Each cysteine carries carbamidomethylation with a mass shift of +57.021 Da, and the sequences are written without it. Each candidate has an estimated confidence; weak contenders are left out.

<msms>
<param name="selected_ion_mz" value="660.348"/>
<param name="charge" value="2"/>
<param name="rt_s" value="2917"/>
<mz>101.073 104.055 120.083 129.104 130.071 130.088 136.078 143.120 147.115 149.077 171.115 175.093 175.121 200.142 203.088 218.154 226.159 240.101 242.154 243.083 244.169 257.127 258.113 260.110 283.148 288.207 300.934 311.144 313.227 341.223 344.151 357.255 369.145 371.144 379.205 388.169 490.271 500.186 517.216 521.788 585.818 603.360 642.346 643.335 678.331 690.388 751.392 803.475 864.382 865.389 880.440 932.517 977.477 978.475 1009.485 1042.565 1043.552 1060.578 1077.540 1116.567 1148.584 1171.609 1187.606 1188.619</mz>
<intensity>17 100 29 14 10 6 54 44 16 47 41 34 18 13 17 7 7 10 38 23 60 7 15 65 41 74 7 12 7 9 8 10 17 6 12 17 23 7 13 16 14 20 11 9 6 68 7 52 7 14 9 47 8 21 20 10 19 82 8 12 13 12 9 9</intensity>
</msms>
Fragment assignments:
175.121,y1
288.207,y2
490.271,y4
603.360,y5
690.388,y6
803.475,y7
932.517,y8
1060.578,y9
260.110,b2
388.169,b3
517.216,b4
1042.565,y9-H2O
1043.552,y9-NH3
521.788,y9-H2O^2
1171.609,y10-NH3
585.818,y10-H2O^2
243.083,b2-NH3
371.144,b3-NH3
500.186,b4-NH3
240.101,int. QE-H2O
257.127,int. QQ
258.113,int. QE
101.073,immonium Q
104.055,immonium M
Putative IDs: {"MQQELSLSDLR": 0.99}
Elemental formula: C54H94N16O20S | Theoretical neutral mass: 1318.6551 Da | Intensity explained: 51% | Bond coverage: 8 of 10 | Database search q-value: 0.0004 | Order not fixed by the main ion series: M1-Q2, S8-D9

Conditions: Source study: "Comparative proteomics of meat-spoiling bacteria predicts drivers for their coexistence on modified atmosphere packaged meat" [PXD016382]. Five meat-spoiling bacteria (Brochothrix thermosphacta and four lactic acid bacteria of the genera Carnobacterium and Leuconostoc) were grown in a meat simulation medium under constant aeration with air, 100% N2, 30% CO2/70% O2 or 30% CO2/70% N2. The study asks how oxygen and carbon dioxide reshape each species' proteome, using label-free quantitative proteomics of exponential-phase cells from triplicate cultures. Sample conditions: material: bacterial cells; medium: meat simulation medium; time: exponential growth phase. enzyme=trypsin. The spectra come from Q Exactive HF-X, and fragmentation was by HCD.